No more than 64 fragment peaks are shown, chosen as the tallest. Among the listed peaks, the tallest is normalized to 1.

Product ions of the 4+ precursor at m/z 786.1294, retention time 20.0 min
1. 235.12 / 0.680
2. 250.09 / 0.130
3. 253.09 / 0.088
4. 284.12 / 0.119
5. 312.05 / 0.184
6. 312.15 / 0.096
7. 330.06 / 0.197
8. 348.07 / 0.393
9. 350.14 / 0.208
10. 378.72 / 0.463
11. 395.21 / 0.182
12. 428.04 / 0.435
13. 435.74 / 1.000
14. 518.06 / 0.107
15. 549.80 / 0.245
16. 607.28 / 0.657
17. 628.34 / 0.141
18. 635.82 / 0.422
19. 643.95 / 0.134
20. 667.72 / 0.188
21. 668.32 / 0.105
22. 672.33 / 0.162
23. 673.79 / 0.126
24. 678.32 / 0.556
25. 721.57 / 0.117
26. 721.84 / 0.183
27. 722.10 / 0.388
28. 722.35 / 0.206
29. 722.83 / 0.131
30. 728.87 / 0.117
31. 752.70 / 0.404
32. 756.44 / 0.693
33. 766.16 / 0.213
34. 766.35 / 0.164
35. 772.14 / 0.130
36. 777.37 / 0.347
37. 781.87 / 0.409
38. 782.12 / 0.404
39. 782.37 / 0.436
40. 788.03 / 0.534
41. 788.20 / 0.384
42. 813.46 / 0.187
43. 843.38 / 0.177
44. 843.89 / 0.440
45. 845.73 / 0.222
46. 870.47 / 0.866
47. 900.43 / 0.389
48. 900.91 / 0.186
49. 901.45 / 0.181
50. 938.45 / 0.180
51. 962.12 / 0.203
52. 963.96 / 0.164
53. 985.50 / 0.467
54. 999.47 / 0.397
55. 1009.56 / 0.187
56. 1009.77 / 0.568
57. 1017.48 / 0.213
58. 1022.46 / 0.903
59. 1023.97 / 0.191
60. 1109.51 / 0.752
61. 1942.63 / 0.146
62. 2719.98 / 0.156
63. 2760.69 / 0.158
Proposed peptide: [Formyl]-TKPHDPLYEPHLDGQDGDLDGGPGERVAK (35%) / something else (65%)
Precursor neutral mass: 3140.488 Da
Ion assignments:
  435.74 y9++
  1022.46 b18++
  870.47 y9
  1109.51 b9
  756.44 y7
  235.12 internal-PH
  607.28 b5
  678.32 y20+++
  985.50 y10
  378.72 y7++
  782.37 precursor-NH3++++ 2nd isotope
  635.82 y13++
  781.87 precursor-NH3++++
  782.12 precursor-NH3++++ isotope
  722.10 y27++++ isotope
  777.37 b13-H2O++
  549.80 y11++
  845.73 y24+++
  350.14 internal-PHD
  722.35 y27++++ 2nd isotope
  962.12 y27+++
  813.46 y8
  721.84 y27++++
  843.38 y17++
  672.33 b11++
  284.12 internal-PGE
  728.87 b12++
  253.09 internal-HD

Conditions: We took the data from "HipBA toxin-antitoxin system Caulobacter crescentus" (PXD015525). In terms of species, the sample is from Caulobacter vibrioides NA1000. Conditions of this sample: strain: NA1000; material: cells; genotype: wild type; time: exponential phase; medium: PYE; extract: SCX fraction, IMAC phosphopeptide enrichment. Proteins were subjected to digestion with trypsin. These are HCD spectra acquired on Q Exactive.